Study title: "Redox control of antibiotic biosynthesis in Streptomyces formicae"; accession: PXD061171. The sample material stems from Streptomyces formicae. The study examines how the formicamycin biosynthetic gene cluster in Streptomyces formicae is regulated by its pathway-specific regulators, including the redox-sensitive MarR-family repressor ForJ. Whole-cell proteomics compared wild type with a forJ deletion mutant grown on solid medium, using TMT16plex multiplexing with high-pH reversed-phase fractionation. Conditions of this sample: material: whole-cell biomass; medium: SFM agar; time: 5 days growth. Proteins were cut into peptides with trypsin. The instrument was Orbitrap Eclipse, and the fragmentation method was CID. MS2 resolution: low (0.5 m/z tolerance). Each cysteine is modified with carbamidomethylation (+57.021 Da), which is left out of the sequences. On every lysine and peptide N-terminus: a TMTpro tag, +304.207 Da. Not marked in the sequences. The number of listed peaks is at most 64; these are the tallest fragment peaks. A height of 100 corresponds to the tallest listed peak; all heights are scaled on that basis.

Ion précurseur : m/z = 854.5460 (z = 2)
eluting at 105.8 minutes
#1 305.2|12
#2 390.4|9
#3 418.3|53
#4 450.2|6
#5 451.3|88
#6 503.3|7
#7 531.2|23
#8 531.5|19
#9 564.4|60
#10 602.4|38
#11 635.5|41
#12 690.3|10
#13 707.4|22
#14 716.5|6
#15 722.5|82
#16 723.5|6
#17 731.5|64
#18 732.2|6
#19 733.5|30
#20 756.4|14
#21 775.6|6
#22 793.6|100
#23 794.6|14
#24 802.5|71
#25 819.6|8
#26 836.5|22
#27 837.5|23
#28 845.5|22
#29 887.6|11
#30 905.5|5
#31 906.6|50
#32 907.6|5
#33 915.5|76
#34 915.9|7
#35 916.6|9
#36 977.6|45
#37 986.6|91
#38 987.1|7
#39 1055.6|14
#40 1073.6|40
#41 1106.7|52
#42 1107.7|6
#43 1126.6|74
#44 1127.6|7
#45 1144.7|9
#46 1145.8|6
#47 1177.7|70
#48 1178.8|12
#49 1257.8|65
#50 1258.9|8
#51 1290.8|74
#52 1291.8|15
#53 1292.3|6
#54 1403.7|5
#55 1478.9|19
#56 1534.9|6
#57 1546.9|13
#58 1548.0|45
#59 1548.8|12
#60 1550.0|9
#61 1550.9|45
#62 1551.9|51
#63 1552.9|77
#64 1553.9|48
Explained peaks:
451.3	y1
564.4	y2
635.5	y3
722.5	y4
793.6	y5
906.6	y6
977.6	y7
1106.7	y8
1177.7	y9
1290.8	y10
418.3	b1
531.2	b2
602.4	b3
731.5	b4
802.5	b5
915.5	b6
986.6	b7
1073.6	b8
1144.7	b9
1257.8	b10
775.6	y5-H2O
1055.6	b8-H2O
390.4	a1
503.3	a2
887.6	a6
845.5	precursor-H2O²⁺
723.5	y4 iso1
794.6	y5 iso1
907.6	y6 iso1
1107.7	y8 iso1
1145.8	b9 iso1
1178.8	y9 iso1
1258.9	b10 iso1
1291.8	y10 iso1
Proposed peptides:
1) LLAEALASALK	confident, 99%
Modifications: only the fixed ones | Elemental formula: C66[13C]14H140N14[15N]4O21 | Bonds covered: 10 of 10 | Neutral mass: 1707.077 Da | Residues whose order the peaks leave open: none